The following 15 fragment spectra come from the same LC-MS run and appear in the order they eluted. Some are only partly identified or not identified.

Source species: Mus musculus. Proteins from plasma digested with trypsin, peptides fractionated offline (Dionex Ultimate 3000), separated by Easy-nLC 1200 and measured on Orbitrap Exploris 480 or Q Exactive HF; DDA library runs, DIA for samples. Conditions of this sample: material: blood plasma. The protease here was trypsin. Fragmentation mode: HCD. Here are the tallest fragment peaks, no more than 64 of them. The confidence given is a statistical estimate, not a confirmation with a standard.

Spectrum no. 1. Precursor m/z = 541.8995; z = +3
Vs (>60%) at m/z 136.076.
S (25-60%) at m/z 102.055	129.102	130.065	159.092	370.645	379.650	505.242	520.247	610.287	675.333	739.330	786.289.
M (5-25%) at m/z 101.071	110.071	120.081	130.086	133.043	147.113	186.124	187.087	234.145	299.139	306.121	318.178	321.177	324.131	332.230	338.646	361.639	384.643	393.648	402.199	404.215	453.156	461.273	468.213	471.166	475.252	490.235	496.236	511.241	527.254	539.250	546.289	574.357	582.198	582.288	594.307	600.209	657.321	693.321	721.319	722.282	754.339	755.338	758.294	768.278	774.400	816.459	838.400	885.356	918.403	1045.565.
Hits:
1) EGHM(+15.99)EWVEAAM(+15.99)SSK (99%)
Elemental formula: C67H102N18O25S2 | Monoisotopic mass: 1622.6705 Da | Organism: Mus musculus | Precursor neutral mass: 1622.677 Da
Fragment ions:
m/z 102.055: a1
m/z 110.071: immonium H
m/z 129.102: y1-H2O
m/z 130.086: y1-NH3
m/z 147.113: y1
m/z 159.092: immonium W
m/z 234.145: y2
m/z 306.121: b3-H2O
m/z 321.177: y3
m/z 324.131: b3
m/z 384.643: b6-H2O 2+
m/z 393.648: b6 2+
m/z 404.215: y4-CH4SO
m/z 453.156: b4-H2O
m/z 468.213: y4
m/z 471.166: b4
m/z 475.252: y5-CH4SO
m/z 539.250: y5
m/z 546.289: y6-CH4SO
m/z 582.198: b5-H2O
m/z 600.209: b5
m/z 610.287: y6
m/z 675.333: y7-CH4SO
m/z 721.319: y7-H2O
m/z 739.330: y7
m/z 758.294: a6
m/z 768.278: b6-H2O
m/z 774.400: y8-CH4SO
m/z 786.289: b6
m/z 838.400: y8
m/z 885.356: b7

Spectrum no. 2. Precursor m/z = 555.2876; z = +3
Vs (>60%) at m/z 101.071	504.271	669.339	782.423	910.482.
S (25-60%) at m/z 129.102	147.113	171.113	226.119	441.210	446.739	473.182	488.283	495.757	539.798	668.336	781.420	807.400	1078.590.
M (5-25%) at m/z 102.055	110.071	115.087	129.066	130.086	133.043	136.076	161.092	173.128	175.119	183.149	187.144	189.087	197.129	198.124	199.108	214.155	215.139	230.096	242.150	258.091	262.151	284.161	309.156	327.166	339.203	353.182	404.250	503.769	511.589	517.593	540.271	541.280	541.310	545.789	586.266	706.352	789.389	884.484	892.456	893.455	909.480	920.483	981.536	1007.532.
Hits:
1) IPC(+57.02)SQPPTIEHGSIK (90%)
Elemental formula: C72H118N20O23S | Monoisotopic mass: 1662.8399 Da | Organism: Mus musculus | Precursor neutral mass: 1662.841 Da
Fragment ions:
m/z 101.071: immonium Q
m/z 102.055: immonium E
m/z 110.071: immonium H
m/z 129.102: y1-H2O
m/z 130.086: y1-NH3
m/z 133.043: immonium C(cam)
m/z 147.113: y1
m/z 183.149: a2
m/z 262.151: y5-H2O 2+
m/z 327.166: y6-NH3 2+
m/z 404.250: y4
m/z 517.593: y14 3+
m/z 539.798: y10 2+
m/z 541.310: y5
m/z 586.266: b5
m/z 884.484: y8
m/z 981.536: y9
m/z 1078.590: y10

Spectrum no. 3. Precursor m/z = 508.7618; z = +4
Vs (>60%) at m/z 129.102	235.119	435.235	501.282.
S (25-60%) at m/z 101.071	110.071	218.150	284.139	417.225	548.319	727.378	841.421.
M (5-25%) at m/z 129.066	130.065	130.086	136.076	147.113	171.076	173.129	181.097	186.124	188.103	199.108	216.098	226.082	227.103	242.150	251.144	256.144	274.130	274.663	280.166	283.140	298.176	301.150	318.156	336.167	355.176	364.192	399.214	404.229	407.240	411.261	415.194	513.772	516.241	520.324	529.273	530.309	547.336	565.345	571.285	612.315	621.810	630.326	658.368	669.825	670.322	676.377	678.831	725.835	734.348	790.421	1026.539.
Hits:
1) HPTVLQNTDGKNPEPWAK (99%)
Elemental formula: C90H138N26O28 | Monoisotopic mass: 2031.0174 Da | Organism: Mus musculus | Precursor neutral mass: 2031.018 Da
Fragment ions:
m/z 101.071: immonium Q
m/z 110.071: immonium H
m/z 129.102: y1-H2O
m/z 130.086: y1-NH3
m/z 147.113: y1
m/z 181.097: PT-H2O internal
m/z 186.124: GK internal
m/z 188.103: NT-CO internal
m/z 199.108: PT internal
m/z 216.098: NT internal
m/z 218.150: y2
m/z 227.103: PE internal
m/z 235.119: b2
m/z 242.150: LQ internal
m/z 251.144: y4 2+
m/z 256.144: PW-CO internal
m/z 274.663: b5 2+
m/z 280.166: PTV-H2O internal
m/z 284.139: PW internal
m/z 298.176: PTV internal
m/z 301.150: DGK internal
m/z 318.156: b3-H2O
m/z 336.167: b3
m/z 355.176: PWA internal
m/z 364.192: y6 2+
m/z 404.229: y3
m/z 407.240: a4
m/z 411.261: PTVL internal
m/z 415.194: DGKN internal
m/z 417.225: b4-H2O
m/z 435.235: b4
m/z 501.282: y4
m/z 513.772: y9 2+
m/z 520.324: a5
m/z 530.309: b5-H2O
m/z 548.319: b5
m/z 571.285: y10 2+
m/z 612.315: y5-H2O
m/z 621.810: y11 2+
m/z 630.326: y5
m/z 658.368: b6-H2O
m/z 669.825: y12-H2O 2+
m/z 670.322: y12-NH3 2+
m/z 676.377: b6
m/z 678.831: y12 2+
m/z 727.378: y6
m/z 734.348: y13-NH3 2+
m/z 790.421: b7
m/z 841.421: y7
m/z 1026.539: y9

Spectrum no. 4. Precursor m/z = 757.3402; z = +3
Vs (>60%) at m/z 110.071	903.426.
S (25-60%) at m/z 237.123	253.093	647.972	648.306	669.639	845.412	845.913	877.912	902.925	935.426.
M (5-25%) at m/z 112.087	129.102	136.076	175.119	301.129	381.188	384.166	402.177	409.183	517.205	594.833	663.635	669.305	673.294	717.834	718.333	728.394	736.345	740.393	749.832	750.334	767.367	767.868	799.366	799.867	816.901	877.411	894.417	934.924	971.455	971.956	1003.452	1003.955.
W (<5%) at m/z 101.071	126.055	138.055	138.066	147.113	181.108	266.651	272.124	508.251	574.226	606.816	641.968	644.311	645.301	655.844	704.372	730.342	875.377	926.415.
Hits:
1) TYHDGVVTINM(+15.99)MC(+57.02)AESNRR (50%)
2) TYHDGVVTINMM(+15.99)C(+57.02)AESNRR (40%)
The site of the modification is ambiguous.
Organism: Mus musculus | Precursor neutral mass: 2268.999 Da
Fragment ions (first sequence):
m/z 110.071: immonium H
m/z 112.087: immonium R-NH3
m/z 136.076: immonium Y
m/z 175.119: y1
m/z 237.123: a2
m/z 266.651: y4 2+
m/z 272.124: DGV internal
m/z 384.166: b3-H2O
m/z 402.177: b3
m/z 409.183: HDGV internal
m/z 517.205: b4
m/z 574.226: b5
m/z 644.311: y5-NH3
m/z 645.301: a6
m/z 669.305: y17 3+
m/z 669.639: y17 3+ isotope
m/z 673.294: b6
m/z 717.834: y12-CH4SO 2+
m/z 718.333: y12-CH4SO 2+ isotope
m/z 749.832: y12 2+
m/z 750.334: y12 2+ isotope
m/z 767.367: y13-CH4SO 2+
m/z 767.868: y13-CH4SO 2+ isotope
m/z 799.366: y13 2+
m/z 799.867: y13 2+ isotope
m/z 845.412: y15-CH4SO 2+
m/z 845.913: y15-CH4SO 2+ isotope
m/z 875.377: y7-NH3
m/z 877.411: y15 2+
m/z 877.912: y15 2+ isotope
m/z 902.925: y16-CH4SO 2+
m/z 903.426: y16-CH4SO 2+ isotope
m/z 926.415: y16-NH3 2+
m/z 934.924: y16 2+
m/z 935.426: y16 2+ isotope
m/z 971.455: y17-CH4SO 2+
m/z 971.956: y17-CH4SO 2+ isotope
m/z 1003.452: y17 2+
m/z 1003.955: y17 2+ isotope

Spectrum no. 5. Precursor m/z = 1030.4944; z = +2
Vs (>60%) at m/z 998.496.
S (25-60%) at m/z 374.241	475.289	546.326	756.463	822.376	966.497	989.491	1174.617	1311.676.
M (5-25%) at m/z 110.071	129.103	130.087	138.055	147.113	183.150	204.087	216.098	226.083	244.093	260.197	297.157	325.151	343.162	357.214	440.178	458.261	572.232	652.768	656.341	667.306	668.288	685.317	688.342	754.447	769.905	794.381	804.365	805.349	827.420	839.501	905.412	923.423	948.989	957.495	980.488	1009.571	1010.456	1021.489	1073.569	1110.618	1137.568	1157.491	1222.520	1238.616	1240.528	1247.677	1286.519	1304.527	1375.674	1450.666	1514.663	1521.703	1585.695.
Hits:
1) ENVDNLHTSM(+15.99)M(+15.99)PLATNLK (99%)
Elemental formula: C85H142N24O31S2 | Monoisotopic mass: 2058.9714 Da | Organism: Mus musculus | Precursor neutral mass: 2058.974 Da
Fragment ions:
m/z 110.071: immonium H
m/z 129.103: y1-H2O
m/z 130.087: y1-NH3
m/z 147.113: y1
m/z 216.098: a2
m/z 226.083: b2-H2O
m/z 244.093: b2
m/z 260.197: y2
m/z 325.151: b3-H2O
m/z 343.162: b3
m/z 357.214: y3-NH3
m/z 374.241: y3
m/z 440.178: b4-H2O
m/z 458.261: y4-NH3
m/z 475.289: y4
m/z 546.326: y5
m/z 572.232: b5
m/z 652.768: b11 2+
m/z 656.341: y12-CH4SO 2+
m/z 667.306: b6-H2O
m/z 668.288: b6-NH3
m/z 685.317: b6
m/z 688.342: y12 2+
m/z 756.463: y7
m/z 794.381: a7
m/z 804.365: b7-H2O
m/z 805.349: b7-NH3
m/z 822.376: b7
m/z 839.501: y8-CH4SO
m/z 905.412: b8-H2O
m/z 923.423: b8
m/z 998.496: p-CH4SO 2+
m/z 1010.456: b9
m/z 1021.489: p-H2O 2+
m/z 1073.569: y10-CH4SO
m/z 1137.568: y10
m/z 1157.491: b10
m/z 1174.617: y11-CH4SO
m/z 1238.616: y11
m/z 1240.528: b11-CH4SO
m/z 1286.519: b11-H2O
m/z 1304.527: b11
m/z 1311.676: y12-CH4SO
m/z 1375.674: y12
m/z 1450.666: b13-CH4SO
m/z 1514.663: b13
m/z 1521.703: b14-CH4SO
m/z 1585.695: b14

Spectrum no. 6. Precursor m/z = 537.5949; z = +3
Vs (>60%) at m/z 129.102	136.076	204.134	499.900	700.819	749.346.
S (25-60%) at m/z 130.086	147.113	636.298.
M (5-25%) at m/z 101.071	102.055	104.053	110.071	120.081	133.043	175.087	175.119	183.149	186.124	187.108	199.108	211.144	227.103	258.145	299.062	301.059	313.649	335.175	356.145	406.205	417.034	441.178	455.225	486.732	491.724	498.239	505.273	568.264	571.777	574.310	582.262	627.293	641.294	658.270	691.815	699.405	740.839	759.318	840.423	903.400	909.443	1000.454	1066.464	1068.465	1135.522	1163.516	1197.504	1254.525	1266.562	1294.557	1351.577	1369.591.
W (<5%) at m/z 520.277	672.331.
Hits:
1) IPEENRITC(+57.02)YMGK (99%)
Elemental formula: C68H111N19O22S2 | Monoisotopic mass: 1609.7592 Da | Organism: Mus musculus | Precursor neutral mass: 1609.763 Da
Fragment ions:
m/z 102.055: immonium E
m/z 104.053: immonium M
m/z 129.102: y1-H2O
m/z 130.086: y1-NH3
m/z 133.043: immonium C(cam)
m/z 136.076: immonium Y
m/z 147.113: y1
m/z 183.149: a2
m/z 186.124: y2-H2O
m/z 187.108: y2-NH3
m/z 199.108: PE-CO internal
m/z 204.134: y2
m/z 211.144: b2
m/z 227.103: PE internal
m/z 335.175: y3
m/z 356.145: PEE internal
m/z 498.239: y4
m/z 499.900: y12 3+
m/z 571.777: y9 2+
m/z 627.293: y10-H2O 2+
m/z 636.298: y10 2+
m/z 658.270: y5
m/z 691.815: y11-H2O 2+
m/z 700.819: y11 2+
m/z 740.839: y12-NH3 2+
m/z 749.346: y12 2+
m/z 759.318: y6

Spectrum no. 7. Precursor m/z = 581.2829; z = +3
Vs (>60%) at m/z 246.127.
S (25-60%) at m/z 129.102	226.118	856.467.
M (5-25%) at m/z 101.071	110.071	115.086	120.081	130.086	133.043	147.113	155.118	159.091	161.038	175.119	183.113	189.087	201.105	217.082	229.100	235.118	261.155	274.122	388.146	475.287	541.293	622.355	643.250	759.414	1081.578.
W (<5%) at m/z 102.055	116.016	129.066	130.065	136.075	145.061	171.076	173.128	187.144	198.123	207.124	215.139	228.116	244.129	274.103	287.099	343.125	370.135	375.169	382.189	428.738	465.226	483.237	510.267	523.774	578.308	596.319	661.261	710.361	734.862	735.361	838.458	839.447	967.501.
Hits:
1) C(+57.02)LTDGNPQPHFTINK (99%)
Elemental formula: C75H116N22O24S | Monoisotopic mass: 1740.8254 Da | Organism: Mus musculus | Precursor neutral mass: 1740.827 Da
Fragment ions:
m/z 101.071: immonium Q
m/z 110.071: immonium H
m/z 120.081: immonium F
m/z 129.102: y1-H2O
m/z 130.086: y1-NH3
m/z 133.043: a1
m/z 147.113: y1
m/z 187.144: LT-CO internal
m/z 189.087: TD-CO internal
m/z 198.123: PQ-CO internal
m/z 207.124: PH-CO internal
m/z 215.139: LT internal
m/z 217.082: TD internal
m/z 226.118: PQ internal
m/z 235.118: PH internal
m/z 244.129: y2-NH3
m/z 246.127: a2
m/z 261.155: y2
m/z 274.103: TDG internal
m/z 274.122: b2
m/z 287.099: DGN internal
m/z 375.169: b3
m/z 382.189: PHF internal
m/z 388.146: TDGN internal
m/z 428.738: y7 2+
m/z 475.287: y4
m/z 483.237: PHFT internal
m/z 541.293: y9 2+
m/z 596.319: PHFTI internal
m/z 622.355: y5
m/z 643.250: b6-H2O
m/z 661.261: b6
m/z 710.361: PHFTIN internal
m/z 734.862: y13 2+
m/z 735.361: y13 2+ isotope
m/z 759.414: y6
m/z 838.458: y7-H2O
m/z 839.447: y7-NH3
m/z 856.467: y7
m/z 967.501: y8-NH3
m/z 1081.578: y9

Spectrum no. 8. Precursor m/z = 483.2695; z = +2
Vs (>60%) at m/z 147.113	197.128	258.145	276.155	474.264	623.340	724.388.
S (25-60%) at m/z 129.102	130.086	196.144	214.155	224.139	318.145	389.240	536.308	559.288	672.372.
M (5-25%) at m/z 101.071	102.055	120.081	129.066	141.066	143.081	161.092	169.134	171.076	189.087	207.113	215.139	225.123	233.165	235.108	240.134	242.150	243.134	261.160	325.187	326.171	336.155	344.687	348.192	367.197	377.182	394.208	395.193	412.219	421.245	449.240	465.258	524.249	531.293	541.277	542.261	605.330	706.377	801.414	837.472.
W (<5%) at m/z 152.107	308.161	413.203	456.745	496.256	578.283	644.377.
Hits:
1) QLTSFIEK (99%)
Elemental formula: C44H72N10O14 | Monoisotopic mass: 964.5229 Da | Organism: Mus musculus | Precursor neutral mass: 964.524 Da
Fragment ions:
m/z 101.071: a1
m/z 102.055: immonium E
m/z 120.081: immonium F
m/z 129.102: y1-H2O
m/z 130.086: y1-NH3
m/z 147.113: y1
m/z 161.092: TS-CO internal
m/z 171.076: TS-H2O internal
m/z 189.087: TS internal
m/z 197.128: LT-H2O internal
m/z 207.113: SF-CO internal
m/z 214.155: a2
m/z 215.139: LT internal
m/z 224.139: b2-H2O
m/z 225.123: b2-NH3
m/z 233.165: FI-CO internal
m/z 235.108: SF internal
m/z 242.150: b2
m/z 243.134: IE internal
m/z 258.145: y2-H2O
m/z 261.160: FI internal
m/z 276.155: y2
m/z 318.145: TSF-H2O internal
m/z 325.187: b3-H2O
m/z 326.171: b3-NH3
m/z 336.155: TSF internal
m/z 348.192: SFI internal
m/z 389.240: y3
m/z 412.219: b4-H2O
m/z 413.203: b4-NH3
m/z 449.240: LTSF internal
m/z 474.264: p-H2O 2+
m/z 536.308: y4
m/z 559.288: b5-H2O
m/z 605.330: y5-H2O
m/z 623.340: y5
m/z 672.372: b6-H2O
m/z 706.377: y6-H2O
m/z 724.388: y6
m/z 801.414: b7-H2O
m/z 837.472: y7

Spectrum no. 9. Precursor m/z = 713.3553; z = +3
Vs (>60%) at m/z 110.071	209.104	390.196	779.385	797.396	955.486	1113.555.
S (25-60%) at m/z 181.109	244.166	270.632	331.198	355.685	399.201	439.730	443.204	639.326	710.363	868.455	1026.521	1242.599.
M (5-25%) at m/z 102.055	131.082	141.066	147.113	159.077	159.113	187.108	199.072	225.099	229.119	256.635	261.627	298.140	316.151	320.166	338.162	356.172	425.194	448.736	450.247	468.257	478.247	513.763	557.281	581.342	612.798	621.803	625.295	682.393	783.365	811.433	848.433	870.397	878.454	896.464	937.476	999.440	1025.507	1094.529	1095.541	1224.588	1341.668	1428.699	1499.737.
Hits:
1) HAFSPVASVESASGETLHSPK (99%)
Elemental formula: C93H144N26O32 | Monoisotopic mass: 2137.0440 Da | Organism: Mus musculus | Precursor neutral mass: 2137.044 Da
Fragment ions:
m/z 102.055: immonium E
m/z 110.071: immonium H
m/z 131.082: AS-CO internal
m/z 141.066: AS-H2O internal
m/z 147.113: y1
m/z 159.077: AS internal
m/z 159.113: SV-CO internal
m/z 181.109: a2
m/z 187.108: SV internal
m/z 209.104: b2
m/z 225.099: HS internal
m/z 229.119: VE internal
m/z 244.166: y2
m/z 261.627: b5-H2O 2+
m/z 270.632: b5 2+
m/z 298.140: SVE-H2O internal
m/z 316.151: SVE internal
m/z 320.166: b6 2+
m/z 331.198: y3
m/z 338.162: b3-H2O
m/z 355.685: b7 2+
m/z 356.172: b3
m/z 390.196: b8-H2O 2+
m/z 399.201: b8 2+
m/z 425.194: b4-H2O
m/z 439.730: b9-H2O 2+
m/z 443.204: b4
m/z 448.736: b9 2+
m/z 450.247: y4-H2O
m/z 468.257: y4
m/z 478.247: y9 2+
m/z 513.763: y10 2+
m/z 557.281: y11 2+
m/z 581.342: y5
m/z 612.798: y12-H2O 2+
m/z 621.803: y12 2+
m/z 639.326: b6
m/z 682.393: y6
m/z 710.363: b7
m/z 779.385: b8-H2O
m/z 797.396: b8
m/z 811.433: y7
m/z 848.433: y17 2+
m/z 868.455: y8
m/z 878.454: b9-H2O
m/z 896.464: b9
m/z 937.476: y9-H2O
m/z 955.486: y9
m/z 1025.507: b10
m/z 1026.521: y10
m/z 1094.529: b11-H2O
m/z 1095.541: y11-H2O
m/z 1113.555: y11
m/z 1224.588: y12-H2O
m/z 1242.599: y12
m/z 1341.668: y13
m/z 1428.699: y14
m/z 1499.737: y15

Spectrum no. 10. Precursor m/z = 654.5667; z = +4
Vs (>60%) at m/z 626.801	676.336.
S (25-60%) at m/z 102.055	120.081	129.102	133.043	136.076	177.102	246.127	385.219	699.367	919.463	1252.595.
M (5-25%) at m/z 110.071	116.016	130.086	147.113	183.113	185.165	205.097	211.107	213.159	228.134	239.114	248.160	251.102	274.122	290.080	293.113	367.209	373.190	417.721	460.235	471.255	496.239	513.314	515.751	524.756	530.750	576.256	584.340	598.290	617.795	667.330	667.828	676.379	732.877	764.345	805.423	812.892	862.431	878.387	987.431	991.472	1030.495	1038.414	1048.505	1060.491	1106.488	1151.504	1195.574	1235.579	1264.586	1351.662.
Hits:
1) LNDKLDYEC(+57.02)LVGFENEYKHTK (99%)
Elemental formula: C116H175N29O38S | Monoisotopic mass: 2614.2374 Da | Precursor neutral mass: 2614.238 Da
Fragment ions:
m/z 102.055: immonium E
m/z 110.071: immonium H
m/z 120.081: immonium F
m/z 129.102: y1-H2O
m/z 130.086: y1-NH3
m/z 133.043: immonium C(cam)
m/z 136.076: immonium Y
m/z 147.113: y1
m/z 177.102: GF-CO internal
m/z 185.165: LV-CO internal
m/z 205.097: GF internal
m/z 211.107: b2-NH3
m/z 213.159: LV internal
m/z 228.134: b2
m/z 239.114: HT internal
m/z 246.127: C(+57.02)L-CO internal
m/z 248.160: y2
m/z 274.122: C(+57.02)L internal
m/z 290.080: EC(+57.02) internal
m/z 293.113: YE internal
m/z 367.209: y3-H2O
m/z 373.190: C(+57.02)LV internal
m/z 385.219: y3
m/z 460.235: y7 2+
m/z 471.255: b4
m/z 496.239: b8 2+
m/z 513.314: y4
m/z 515.751: y8-H2O 2+
m/z 524.756: y8 2+
m/z 576.256: b9 2+
m/z 584.340: b5
m/z 598.290: y9 2+
m/z 617.795: y10-H2O 2+
m/z 626.801: y10 2+
m/z 667.330: y11-H2O 2+
m/z 667.828: y11-NH3 2+
m/z 676.336: y11 2+
m/z 676.379: y5
m/z 699.367: b6
m/z 732.877: y12 2+
m/z 805.423: y6
m/z 812.892: y13 2+
m/z 862.431: b7
m/z 919.463: y7
m/z 991.472: b8
m/z 1030.495: y8-H2O
m/z 1048.505: y8
m/z 1151.504: b9
m/z 1195.574: y9
m/z 1235.579: y10-NH3
m/z 1252.595: y10
m/z 1264.586: b10
m/z 1351.662: y11

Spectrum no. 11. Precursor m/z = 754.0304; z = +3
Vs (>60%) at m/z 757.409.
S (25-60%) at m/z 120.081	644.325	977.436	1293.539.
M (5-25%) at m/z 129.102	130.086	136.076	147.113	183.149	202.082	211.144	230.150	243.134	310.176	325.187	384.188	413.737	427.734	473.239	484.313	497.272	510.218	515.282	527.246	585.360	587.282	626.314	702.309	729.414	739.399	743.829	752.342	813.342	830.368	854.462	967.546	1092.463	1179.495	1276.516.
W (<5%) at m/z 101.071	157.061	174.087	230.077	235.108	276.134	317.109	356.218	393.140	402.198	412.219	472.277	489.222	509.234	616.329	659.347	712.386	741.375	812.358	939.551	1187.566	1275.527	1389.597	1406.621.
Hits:
1) GDTKLEIPLNSDFQDNYYK (99%)
Elemental formula: C101H150N24O35 | Monoisotopic mass: 2259.0695 Da | Organism: Mus musculus | Precursor neutral mass: 2259.069 Da
Fragment ions:
m/z 101.071: immonium Q
m/z 120.081: immonium F
m/z 129.102: y1-H2O
m/z 130.086: y1-NH3
m/z 136.076: immonium Y
m/z 147.113: y1
m/z 174.087: NS-CO internal
m/z 183.149: IP-CO internal
m/z 202.082: NS internal
m/z 211.144: IP internal
m/z 230.077: DN internal
m/z 230.150: TK internal
m/z 243.134: LE internal
m/z 276.134: FQ internal
m/z 310.176: y2
m/z 317.109: NSD internal
m/z 325.187: PLN internal
m/z 356.218: LEI internal
m/z 384.188: b4-H2O
m/z 393.140: DNY internal
m/z 402.198: b4
m/z 412.219: PLNS internal
m/z 427.734: b8 2+
m/z 472.277: TKLE internal
m/z 473.239: y3
m/z 484.313: KLEI internal
m/z 489.222: y7 2+
m/z 497.272: b5-H2O
m/z 515.282: b5
m/z 527.246: PLNSD internal
m/z 587.282: y4
m/z 616.329: a6
m/z 626.314: b6-H2O
m/z 644.325: b6
m/z 702.309: y5
m/z 729.414: a7
m/z 739.399: b7-H2O
m/z 743.829: y12-NH3 2+
m/z 752.342: y12 2+
m/z 757.409: b7
m/z 812.358: y6-H2O
m/z 813.342: y6-NH3
m/z 830.368: y6
m/z 854.462: b8
m/z 939.551: a9
m/z 967.546: b9
m/z 977.436: y7
m/z 1092.463: y8
m/z 1179.495: y9
m/z 1275.527: y10-H2O
m/z 1276.516: y10-NH3
m/z 1293.539: y10
m/z 1389.597: y11-NH3
m/z 1406.621: y11

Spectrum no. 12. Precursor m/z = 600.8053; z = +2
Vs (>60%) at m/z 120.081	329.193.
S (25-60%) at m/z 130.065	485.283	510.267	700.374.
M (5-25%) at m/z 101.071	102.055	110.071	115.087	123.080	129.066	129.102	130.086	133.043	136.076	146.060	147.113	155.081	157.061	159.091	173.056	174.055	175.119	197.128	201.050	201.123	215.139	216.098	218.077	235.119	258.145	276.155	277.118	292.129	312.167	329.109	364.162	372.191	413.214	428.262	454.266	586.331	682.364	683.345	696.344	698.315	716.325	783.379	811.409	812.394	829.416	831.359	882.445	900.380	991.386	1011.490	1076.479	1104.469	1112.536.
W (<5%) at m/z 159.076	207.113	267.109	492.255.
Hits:
1) (-17.03)-QLFENTGVPGR (99%)
Elemental formula: C53H81N15O17 | Monoisotopic mass: 1199.5935 Da | Organism: Mus musculus | Precursor neutral mass: 1199.596 Da
Fragment ions:
m/z 101.071: immonium Q
m/z 102.055: immonium E
m/z 120.081: immonium F
m/z 155.081: PG internal
m/z 159.076: TG internal
m/z 175.119: y1
m/z 197.128: a2
m/z 207.113: b2-H2O
m/z 216.098: NT internal
m/z 258.145: TGV internal
m/z 277.118: FE internal
m/z 312.167: y3-NH3
m/z 329.193: y3
m/z 372.191: b3
m/z 428.262: y4
m/z 485.283: y5
m/z 586.331: y6
m/z 682.364: y7-H2O
m/z 683.345: y7-NH3
m/z 698.315: b6-H2O
m/z 700.374: y7
m/z 716.325: b6
m/z 811.409: y8-H2O
m/z 812.394: y8-NH3
m/z 829.416: y8

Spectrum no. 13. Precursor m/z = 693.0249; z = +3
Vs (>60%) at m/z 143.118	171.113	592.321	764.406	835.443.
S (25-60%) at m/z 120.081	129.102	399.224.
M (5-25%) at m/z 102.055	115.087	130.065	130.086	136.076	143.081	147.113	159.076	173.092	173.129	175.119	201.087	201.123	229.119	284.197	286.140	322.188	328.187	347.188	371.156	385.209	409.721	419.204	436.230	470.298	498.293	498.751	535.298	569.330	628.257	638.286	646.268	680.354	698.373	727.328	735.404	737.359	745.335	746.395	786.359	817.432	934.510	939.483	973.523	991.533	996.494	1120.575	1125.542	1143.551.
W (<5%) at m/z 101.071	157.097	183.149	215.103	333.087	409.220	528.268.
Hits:
1) AVLDVAETGTEGVAATGVNFR (99%)
Elemental formula: C89H145N25O32 | Monoisotopic mass: 2076.0487 Da | Organism: Mus musculus | Precursor neutral mass: 2076.053 Da
Fragment ions:
m/z 102.055: immonium E
m/z 115.087: AA-CO internal
m/z 120.081: immonium F
m/z 129.102: GV-CO internal
m/z 143.081: AA internal
m/z 143.118: a2
m/z 157.097: GV internal
m/z 159.076: TG internal
m/z 171.113: b2
m/z 173.092: AT internal
m/z 175.119: y1
m/z 201.087: AE internal
m/z 201.123: LD-CO internal
m/z 215.103: DV internal
m/z 229.119: LD internal
m/z 284.197: b3
m/z 286.140: DVA internal
m/z 322.188: y2
m/z 328.187: VLD internal
m/z 347.188: y6 2+
m/z 399.224: b4
m/z 409.220: y8-H2O 2+
m/z 409.721: y8-H2O 2+ isotope
m/z 419.204: y3-NH3
m/z 436.230: y3
m/z 470.298: a5
m/z 498.293: b5
m/z 535.298: y4
m/z 569.330: b6
m/z 592.321: y5
m/z 698.373: b7
m/z 746.395: y7-H2O
m/z 764.406: y7
m/z 817.432: y8-H2O
m/z 835.443: y8
m/z 934.510: y9
m/z 939.483: b10-H2O
m/z 973.523: y10-H2O
m/z 991.533: y10
m/z 1120.575: y11
m/z 1125.542: b12-H2O
m/z 1143.551: b12

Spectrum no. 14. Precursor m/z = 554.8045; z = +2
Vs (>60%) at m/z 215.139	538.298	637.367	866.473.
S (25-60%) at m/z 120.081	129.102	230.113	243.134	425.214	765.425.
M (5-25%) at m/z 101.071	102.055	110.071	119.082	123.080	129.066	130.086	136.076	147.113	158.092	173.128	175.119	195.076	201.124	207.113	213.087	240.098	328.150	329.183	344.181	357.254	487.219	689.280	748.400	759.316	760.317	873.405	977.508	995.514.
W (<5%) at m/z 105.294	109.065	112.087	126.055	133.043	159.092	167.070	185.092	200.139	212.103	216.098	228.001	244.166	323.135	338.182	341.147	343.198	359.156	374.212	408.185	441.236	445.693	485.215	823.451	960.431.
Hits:
1) LETQVLSYR (99%)
Elemental formula: C49H81N13O16 | Monoisotopic mass: 1107.5924 Da | Organism: Mus musculus | Precursor neutral mass: 1107.594 Da
Fragment ions:
m/z 101.071: immonium Q
m/z 102.055: immonium E
m/z 112.087: immonium R-NH3
m/z 136.076: immonium Y
m/z 158.092: y1-NH3
m/z 173.128: LS-CO internal
m/z 175.119: y1
m/z 201.124: LS internal
m/z 212.103: TQ-H2O internal
m/z 215.139: a2
m/z 230.113: TQ internal
m/z 243.134: b2
m/z 329.183: TQV internal
m/z 338.182: y2
m/z 341.147: ETQ-H2O internal
m/z 344.181: b3
m/z 359.156: ETQ internal
m/z 374.212: y6-H2O 2+
m/z 408.185: y3-NH3
m/z 425.214: y3
m/z 538.298: y4
m/z 637.367: y5
m/z 748.400: y6-NH3
m/z 765.425: y6
m/z 866.473: y7
m/z 977.508: y8-H2O
m/z 995.514: y8

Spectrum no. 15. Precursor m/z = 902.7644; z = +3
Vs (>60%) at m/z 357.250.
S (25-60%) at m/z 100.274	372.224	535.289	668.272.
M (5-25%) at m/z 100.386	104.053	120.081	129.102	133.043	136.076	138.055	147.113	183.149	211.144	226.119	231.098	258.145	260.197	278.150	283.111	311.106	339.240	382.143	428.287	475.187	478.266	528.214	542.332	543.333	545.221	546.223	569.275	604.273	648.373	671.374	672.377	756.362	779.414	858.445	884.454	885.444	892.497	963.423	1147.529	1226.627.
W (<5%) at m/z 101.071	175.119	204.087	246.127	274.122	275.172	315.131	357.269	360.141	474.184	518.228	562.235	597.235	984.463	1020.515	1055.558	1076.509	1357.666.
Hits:
1) M(+15.99)YASQAPPTLC(+57.02)LMGNYLMIYPQK (99%)
Elemental formula: C121H188N28O34S4 | Monoisotopic mass: 2705.2726 Da | Organism: Mus musculus | Precursor neutral mass: 2705.271 Da
Fragment ions:
m/z 101.071: immonium Q
m/z 104.053: immonium M
m/z 129.102: y1-H2O
m/z 133.043: immonium C(cam)
m/z 136.076: immonium Y
m/z 147.113: y1
m/z 258.145: y2-NH3
m/z 275.172: y2
m/z 283.111: a2
m/z 311.106: b2
m/z 372.224: y3
m/z 382.143: b3
m/z 535.289: y4
m/z 569.275: PPTLC(+57.02) internal
m/z 597.235: b5
m/z 604.273: b6-CH4SO
m/z 648.373: y5
m/z 668.272: b6
m/z 779.414: y6
m/z 892.497: y7
m/z 963.423: b9
m/z 1055.558: y8
m/z 1076.509: b10
m/z 1226.627: y10
m/z 1357.666: y11